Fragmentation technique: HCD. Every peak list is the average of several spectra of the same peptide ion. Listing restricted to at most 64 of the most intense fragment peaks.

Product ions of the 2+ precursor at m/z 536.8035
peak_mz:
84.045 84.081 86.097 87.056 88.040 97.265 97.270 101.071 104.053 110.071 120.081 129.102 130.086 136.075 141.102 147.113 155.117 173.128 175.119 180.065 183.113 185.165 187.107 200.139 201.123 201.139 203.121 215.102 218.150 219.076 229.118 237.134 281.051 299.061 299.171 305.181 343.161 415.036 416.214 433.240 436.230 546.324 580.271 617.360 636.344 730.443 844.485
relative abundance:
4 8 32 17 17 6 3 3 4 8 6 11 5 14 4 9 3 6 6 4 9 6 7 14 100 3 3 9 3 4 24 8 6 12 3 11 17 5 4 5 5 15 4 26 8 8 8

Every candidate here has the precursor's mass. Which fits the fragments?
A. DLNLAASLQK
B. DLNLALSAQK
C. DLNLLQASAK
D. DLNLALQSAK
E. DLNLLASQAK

DLNLALQSAK, listed as D.

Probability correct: 99%
Fragment matches: 84.05 [Imm-Q-NH3]; 84.08 [Imm-K-NH3]; 86.10 [Imm-L/I]; 87.06 [Imm-N]; 88.04 [a1]; 101.07 [Imm-Q]; 129.10 [y1-H2O]; 130.09 [y1-NH3]; 147.11 [y1]; 200.14 [y2-H2O]; 201.12 [a2]; 201.14 [y2-H2O iso1]; 218.15 [y2]; 229.12 [b2]; 299.17 [NLA internal]; 305.18 [y3]; 343.16 [b3]; 416.21 [y4-NH3]; 433.24 [y4]; 546.32 [y5]; 617.36 [y6]; 730.44 [y7]; 844.49 [y8]